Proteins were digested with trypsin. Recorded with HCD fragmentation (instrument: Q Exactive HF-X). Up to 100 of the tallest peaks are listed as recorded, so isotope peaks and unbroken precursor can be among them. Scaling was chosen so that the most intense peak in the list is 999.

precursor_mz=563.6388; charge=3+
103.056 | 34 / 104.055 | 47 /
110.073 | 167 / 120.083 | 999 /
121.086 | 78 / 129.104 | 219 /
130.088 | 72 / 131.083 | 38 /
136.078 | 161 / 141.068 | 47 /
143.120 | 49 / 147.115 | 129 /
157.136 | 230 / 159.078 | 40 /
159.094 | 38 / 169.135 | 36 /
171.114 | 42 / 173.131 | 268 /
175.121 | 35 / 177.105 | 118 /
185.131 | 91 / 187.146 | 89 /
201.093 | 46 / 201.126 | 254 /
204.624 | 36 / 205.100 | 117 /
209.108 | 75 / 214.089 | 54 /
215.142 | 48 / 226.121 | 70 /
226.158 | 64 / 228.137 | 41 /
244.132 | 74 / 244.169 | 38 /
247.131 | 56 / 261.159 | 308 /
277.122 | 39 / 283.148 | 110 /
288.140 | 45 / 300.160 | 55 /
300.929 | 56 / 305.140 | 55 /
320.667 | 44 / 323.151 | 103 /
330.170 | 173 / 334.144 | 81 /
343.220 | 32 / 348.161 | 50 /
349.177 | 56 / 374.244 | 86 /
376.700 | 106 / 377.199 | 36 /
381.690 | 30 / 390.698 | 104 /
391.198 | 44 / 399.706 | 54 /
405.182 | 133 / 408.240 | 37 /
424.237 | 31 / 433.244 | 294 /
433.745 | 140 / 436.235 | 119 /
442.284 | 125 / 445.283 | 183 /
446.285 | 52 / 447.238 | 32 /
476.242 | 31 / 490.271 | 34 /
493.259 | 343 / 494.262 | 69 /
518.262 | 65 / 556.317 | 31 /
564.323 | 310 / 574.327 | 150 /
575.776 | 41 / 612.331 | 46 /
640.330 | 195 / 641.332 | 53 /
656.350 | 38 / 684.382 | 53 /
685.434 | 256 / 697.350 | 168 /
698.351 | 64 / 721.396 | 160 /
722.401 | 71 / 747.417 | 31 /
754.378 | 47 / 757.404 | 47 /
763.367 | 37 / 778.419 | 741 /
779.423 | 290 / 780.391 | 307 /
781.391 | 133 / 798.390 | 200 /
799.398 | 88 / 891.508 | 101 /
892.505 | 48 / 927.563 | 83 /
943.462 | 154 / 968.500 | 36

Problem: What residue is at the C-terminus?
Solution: Lysine, symbol K.

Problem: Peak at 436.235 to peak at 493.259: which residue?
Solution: The peaks are 57.024 apart, matching glycine (G) with residue mass 57.021.

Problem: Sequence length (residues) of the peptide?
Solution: 16 residues long.

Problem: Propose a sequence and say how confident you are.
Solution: HANIGFGTIGFEALNK
P(correct): 99%

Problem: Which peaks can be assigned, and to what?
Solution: 110.07 Imm-H | 120.08 Imm-F | 121.09 Imm-F isotope | 129.10 y1-H2O | 130.09 y1-NH3 | 131.08 y2++ | 141.07 internal GT-H2O | 143.12 internal IG-CO | 147.12 y1 | 157.14 internal AL-CO | 159.08 internal GT | 171.11 internal IG | 177.11 internal GF-CO | 185.13 internal AL | 187.15 internal TI-CO | 205.10 internal GF | 209.11 b2 | 215.14 internal TI | 228.14 internal NI | 244.13 y2-NH3 | 247.13 b5++ | 261.16 y2 | 277.12 internal FE | 305.14 b3-H2O | 320.67 b6++ | 323.15 b3 | 334.14 internal GFE | 348.16 internal FEA | 349.18 b7++ | 374.24 y3 | 390.70 b8-H2O++ | 391.20 b8-H2O++ isotope | 399.71 b8++ | 405.18 internal GFEA | 408.24 a4 | 436.24 b4 | 445.28 y4 | 446.29 y4 isotope | 447.24 b9-H2O++ | 476.24 b10-NH3++ | 493.26 b5 | 494.26 b5 isotope | 556.32 y5-H2O | 574.33 y5 | 612.33 a6 | 640.33 b6 | 641.33 b6 isotope | 697.35 b7 | 698.35 b7 isotope | 721.40 y6 | 722.40 y6 isotope | 778.42 y7 | 779.42 y7 isotope | 780.39 b8-H2O | 781.39 b8-H2O isotope | 798.39 b8 | 799.40 b8 isotope | 891.51 y8 | 892.51 y8 isotope | 968.50 b10